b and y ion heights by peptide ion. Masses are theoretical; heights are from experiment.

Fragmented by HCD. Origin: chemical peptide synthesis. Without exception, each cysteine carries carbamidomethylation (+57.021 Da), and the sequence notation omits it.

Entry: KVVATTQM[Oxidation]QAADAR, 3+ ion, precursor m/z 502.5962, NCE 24
175.119 | 4 [y1]
216.614 | 1 [y4 2+]
228.171 | 6 [b2]
246.156 | 62 [y2]
252.132 | 2 [y5 2+]
300.689 | 1 [b6 2+]
316.162 | 5 [y6 2+]
327.239 | 28 [b3]
361.183 | 20 [y3]
364.719 | 9 [b7 2+]
389.679 | 36 [y7 2+]
398.276 | 18 [b4]
432.220 | 80 [y4]
438.236 | 36 [b8 2+]
453.709 | 11 [y8 2+]
499.324 | 24 [b5]
502.266 | 16 [b9 2+]
503.257 | 100 [y5]
504.232 | 21 [y9 2+]
537.784 | 14 [b10 2+]
554.756 | 9 [y10 2+]
573.303 | 1 [b11 2+]
590.275 | 10 [y11 2+]
600.372 | 15 [b6]
630.816 | 3 [b12 2+]
631.316 | 66 [y6]
639.809 | 5 [y12 2+]
689.343 | 1 [y13 2+]
728.430 | 39 [b7]
778.351 | 39 [y7]
875.466 | 11 [b8]
906.410 | 3 [y8]
1003.524 | 3 [b9]
1007.457 | 1 [y9]
1179.542 | 1 [y11]

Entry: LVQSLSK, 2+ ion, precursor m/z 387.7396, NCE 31
147.113 | 18 [y1]
213.160 | 26 [b2]
234.145 | 48 [y2]
281.663 | 1 [y5 2+]
331.198 | 3 [y6 2+]
341.218 | 1 [b3]
347.229 | 21 [y3]
428.250 | 2 [b4]
434.261 | 42 [y4]
562.320 | 100 [y5]
661.388 | 62 [y6]

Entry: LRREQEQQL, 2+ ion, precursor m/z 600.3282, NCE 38
132.102 | 3 [y1]
278.172 | 4 [b4 2+]
406.722 | 26 [b6 2+]
426.294 | 4 [b3]
470.752 | 19 [b7 2+]
534.781 | 12 [b8 2+]
543.786 | 100 [y8 2+]
812.437 | 4 [b6]
930.464 | 5 [y7]

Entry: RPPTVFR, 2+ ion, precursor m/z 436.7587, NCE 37
175.119 | 100 [y1]
254.161 | 8 [b2]
310.182 | 29 [y5 2+]
322.187 | 26 [y2]
358.708 | 28 [y6 2+]
421.256 | 10 [y3]
452.262 | 21 [b4]
522.303 | 19 [y4]
551.330 | 23 [b5]
619.356 | 78 [y5]
698.398 | 18 [b6]
716.409 | 86 [y6]

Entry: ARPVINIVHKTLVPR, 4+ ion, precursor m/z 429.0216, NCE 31
136.589 | 1 [y2 2+]
175.119 | 14 [y1]
186.124 | 1 [y3 2+]
212.637 | 1 [b4 2+]
269.179 | 2 [b5 2+]
272.172 | 29 [y2]
317.203 | 1 [y8 3+]
325.198 | 3 [b3]
326.200 | 5 [b6 2+]
357.237 | 3 [y6 2+]
371.240 | 10 [y3]
392.912 | 1 [y10 3+]
424.267 | 100 [b4]
425.767 | 43 [y7 2+]
430.607 | 1 [y11 3+]
475.301 | 27 [y8 2+]
481.305 | 1 [b13 3+]
484.324 | 10 [y4]
500.806 | 1 [b9 2+]
531.843 | 11 [y9 2+]
537.351 | 23 [b5]
564.854 | 2 [b10 2+]
585.372 | 30 [y5]
588.864 | 34 [y10 2+]
615.378 | 2 [b11 2+]
645.406 | 3 [y11 2+]
651.394 | 25 [b6]
671.919 | 1 [b12 2+]
713.467 | 23 [y6]
764.478 | 4 [b7]
850.526 | 10 [y7]
863.546 | 1 [b8]
949.594 | 3 [y8]

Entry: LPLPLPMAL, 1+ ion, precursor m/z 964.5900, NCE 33
203.139 | 4 [y2]
211.144 | 50 [b2]
324.228 | 28 [b3]
334.180 | 4 [y3]
421.281 | 44 [b4]
431.232 | 100 [y4]
534.365 | 24 [b5]
544.316 | 7 [y5]
641.369 | 32 [y6]
754.453 | 5 [y7]
762.458 | 4 [b7]
833.495 | 4 [b8]
851.506 | 8 [y8]

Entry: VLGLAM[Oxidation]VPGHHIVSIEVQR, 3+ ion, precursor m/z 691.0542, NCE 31
175.119 | 15 [y1]
213.160 | 32 [b2]
270.181 | 37 [b3]
303.178 | 3 [y2]
402.246 | 6 [y3]
454.302 | 3 [b5]
531.289 | 7 [y4]
540.812 | 8 [y9 2+]
564.803 | 2 [b11 2+]
601.338 | 7 [b6]
609.341 | 12 [y10 2+]
637.852 | 2 [y11 2+]
644.373 | 4 [y5]
686.378 | 100 [y12 2+]
731.405 | 20 [y6]
735.912 | 24 [y13 2+]
809.430 | 20 [y14 2+]
830.473 | 27 [y7]
844.949 | 46 [y15 2+]
901.491 | 5 [y16 2+]
930.001 | 59 [y17 2+]
943.557 | 16 [y8]
986.543 | 7 [y18 2+]
1080.616 | 16 [y9]
1128.598 | 3 [b11]
1217.675 | 4 [y10]
1274.696 | 3 [y11]
1371.749 | 23 [y12]

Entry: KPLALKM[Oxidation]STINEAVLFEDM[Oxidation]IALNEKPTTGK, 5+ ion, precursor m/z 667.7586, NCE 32
147.113 | 34 [y1]
204.134 | 22 [y2]
226.155 | 17 [b2]
254.145 | 8 [y7 3+]
305.182 | 16 [y3]
339.239 | 14 [b3]
406.230 | 7 [y4]
410.276 | 12 [b4]
437.735 | 10 [y8 2+]
448.251 | 18 [b12 3+]
493.789 | 7 [b9 2+]
494.277 | 16 [y9 2+]
503.282 | 82 [y5]
523.360 | 22 [b5]
529.796 | 27 [y10 2+]
550.331 | 10 [b10 2+]
570.619 | 12 [y15 3+]
586.338 | 21 [y11 2+]
607.352 | 38 [b11 2+]
631.377 | 21 [y6]
659.855 | 33 [y12 2+]
671.874 | 66 [b12 2+]
707.392 | 100 [b13 2+]
717.369 | 43 [y13 2+]
756.926 | 73 [b14 2+]
760.420 | 17 [y7]
781.890 | 34 [y14 2+]
813.468 | 15 [b15 2+]
846.432 | 7 [y23 3+]
855.424 | 44 [y15 2+]
874.463 | 38 [y8]
911.966 | 17 [y16 2+]
961.501 | 12 [y17 2+]
987.547 | 29 [y9]
1058.584 | 36 [y10]

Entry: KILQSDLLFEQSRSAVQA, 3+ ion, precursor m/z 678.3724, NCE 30
218.114 | 30 [y2]
242.186 | 4 [b2]
317.182 | 5 [y3]
355.270 | 6 [b3]
570.361 | 4 [b5]
631.352 | 3 [y6]
685.388 | 19 [b6]
718.384 | 13 [y7]
779.933 | 11 [b13 2+]
798.472 | 38 [b7]
823.449 | 16 [b14 2+]
846.443 | 18 [y8]
858.968 | 78 [b15 2+]
908.502 | 100 [b16 2+]
911.556 | 47 [b8]
972.531 | 11 [b17 2+]
975.485 | 16 [y9]
1058.625 | 10 [b9]
1122.554 | 10 [y10]
1187.667 | 7 [b10]

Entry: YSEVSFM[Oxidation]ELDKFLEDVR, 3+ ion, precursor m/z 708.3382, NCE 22
175.119 | 1 [y1]
251.103 | 41 [b2]
274.187 | 30 [y2]
380.145 | 25 [b3]
389.214 | 3 [y3]
389.708 | 1 [y6 2+]
453.756 | 3 [y7 2+]
479.214 | 20 [b4]
511.269 | 2 [y8 2+]
518.257 | 11 [y4]
566.246 | 3 [b5]
567.811 | 2 [y9 2+]
631.341 | 8 [y5]
632.333 | 4 [y10 2+]
673.303 | 3 [b11 2+]
705.850 | 8 [y11 2+]
713.314 | 1 [b6]
746.837 | 4 [b12 2+]
778.409 | 3 [y6]
779.385 | 22 [y12 2+]
803.379 | 4 [b13 2+]
822.901 | 100 [y13 2+]
860.349 | 1 [b7]
867.900 | 1 [b14 2+]
872.435 | 51 [y14 2+]
906.504 | 2 [y7]
925.414 | 10 [b15 2+]
936.956 | 74 [y15 2+]
980.472 | 40 [y16 2+]
989.392 | 1 [b8]
1021.531 | 1 [y8]
1102.476 | 1 [b9]
1217.503 | 1 [b10]
1345.598 | 1 [b11]
1492.667 | 1 [b12]